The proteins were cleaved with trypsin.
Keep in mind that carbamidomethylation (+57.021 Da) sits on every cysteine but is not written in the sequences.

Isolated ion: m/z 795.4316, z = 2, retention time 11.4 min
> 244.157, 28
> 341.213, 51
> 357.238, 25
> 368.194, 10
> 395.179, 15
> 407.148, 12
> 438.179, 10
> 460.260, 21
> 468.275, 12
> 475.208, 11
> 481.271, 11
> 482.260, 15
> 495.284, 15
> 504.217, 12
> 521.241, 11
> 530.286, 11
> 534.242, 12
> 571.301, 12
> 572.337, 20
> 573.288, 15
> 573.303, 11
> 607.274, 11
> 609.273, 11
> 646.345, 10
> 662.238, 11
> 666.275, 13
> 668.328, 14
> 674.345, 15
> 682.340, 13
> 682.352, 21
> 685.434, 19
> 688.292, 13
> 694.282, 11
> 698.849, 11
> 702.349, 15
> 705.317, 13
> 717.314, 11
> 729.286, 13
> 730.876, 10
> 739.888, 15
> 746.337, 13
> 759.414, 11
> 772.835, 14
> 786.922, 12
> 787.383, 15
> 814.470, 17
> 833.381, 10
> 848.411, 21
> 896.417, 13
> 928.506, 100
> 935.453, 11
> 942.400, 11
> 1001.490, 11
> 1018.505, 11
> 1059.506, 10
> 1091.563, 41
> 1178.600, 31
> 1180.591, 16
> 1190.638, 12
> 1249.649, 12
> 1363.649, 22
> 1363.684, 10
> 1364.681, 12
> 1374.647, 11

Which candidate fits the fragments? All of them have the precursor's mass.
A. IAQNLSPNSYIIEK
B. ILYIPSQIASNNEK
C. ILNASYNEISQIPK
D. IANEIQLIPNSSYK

Answer: C (ILNASYNEISQIPK).

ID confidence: confident, 99%
Peak identities: 341.213 = b3; 468.275 = y4-17; 481.271 = b5-18; 482.260 = b5-17; 572.337 = y5; 682.340 = y12^2+; 685.434 = y6; 786.922 = precursor-17^2+; 814.470 = y7; 928.506 = y8; 1001.490 = b9-17; 1018.505 = b9; 1091.563 = y9; 1178.600 = y10; 1249.649 = y11; 1363.684 = y12; 1364.681 = y12 iso1